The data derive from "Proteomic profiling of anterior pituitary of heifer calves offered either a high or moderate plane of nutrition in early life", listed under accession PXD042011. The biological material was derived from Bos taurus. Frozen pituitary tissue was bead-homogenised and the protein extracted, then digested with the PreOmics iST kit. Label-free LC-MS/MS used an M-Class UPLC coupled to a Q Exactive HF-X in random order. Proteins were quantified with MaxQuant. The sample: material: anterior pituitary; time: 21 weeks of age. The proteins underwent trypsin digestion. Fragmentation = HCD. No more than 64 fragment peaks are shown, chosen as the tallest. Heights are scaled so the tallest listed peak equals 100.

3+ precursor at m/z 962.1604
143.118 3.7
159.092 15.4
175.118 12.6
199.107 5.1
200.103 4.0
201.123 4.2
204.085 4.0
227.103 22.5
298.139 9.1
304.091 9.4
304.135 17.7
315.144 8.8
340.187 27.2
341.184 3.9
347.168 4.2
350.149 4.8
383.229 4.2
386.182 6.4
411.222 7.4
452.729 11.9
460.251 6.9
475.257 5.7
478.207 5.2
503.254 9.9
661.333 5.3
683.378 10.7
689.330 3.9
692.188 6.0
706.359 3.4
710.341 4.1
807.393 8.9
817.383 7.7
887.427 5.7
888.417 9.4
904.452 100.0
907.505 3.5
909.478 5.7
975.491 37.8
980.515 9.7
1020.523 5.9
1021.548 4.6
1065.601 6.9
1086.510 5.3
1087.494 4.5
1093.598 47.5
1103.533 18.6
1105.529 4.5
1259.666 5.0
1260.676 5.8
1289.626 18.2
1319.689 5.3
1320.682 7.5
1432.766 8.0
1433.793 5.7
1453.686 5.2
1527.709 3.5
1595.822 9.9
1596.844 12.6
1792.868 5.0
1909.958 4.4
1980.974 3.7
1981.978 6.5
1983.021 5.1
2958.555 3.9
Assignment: ADLQRVPEAIPELYWQAPPSYLGDR [almost certain, 99%]
Modified residues: none | Chemical formula: C132H198N34O39 | Error: +1.3 ppm | Matched intensity: 74% | Bond coverage: 15 of 24 | From protein: Laminin subunit alpha-5 (LAMA5, A0A3Q1MA79) | Organism: Bos taurus | Residues the ladder does not order: A1-V6, P7-E8, P11-E12, S20-Y21, G23-D24
Peak identities: y1 = 175.12, y3 = 347.17, y4 = 460.25, y6 = 710.34, y7 = 807.39, y8 = 904.45, y8++ = 452.73, y9 = 975.49, y10 = 1103.53, y11 = 1289.63, b6 = 683.38, b8 = 909.48, b9 = 980.52, b10 = 1093.60, b12 = 1319.69, b13 = 1432.77, b14 = 1595.82, b16 = 1909.96, y8-NH3 = 887.43, y10-NH3 = 1086.51, a10 = 1065.60, int(PE-CO) = 199.11, int(QA) = 200.10, int(PE) = 227.10, int(PEA) = 298.14, int(WQ) = 315.14, int(IPE) = 340.19, int(YW) = 350.15, int(WQA) = 386.18, int(PEAI) = 411.22, int(YWQ) = 478.21, int(PELYW) = 689.33, int(PELYWQ) = 817.38, imm W = 159.09, b12 isotope = 1320.68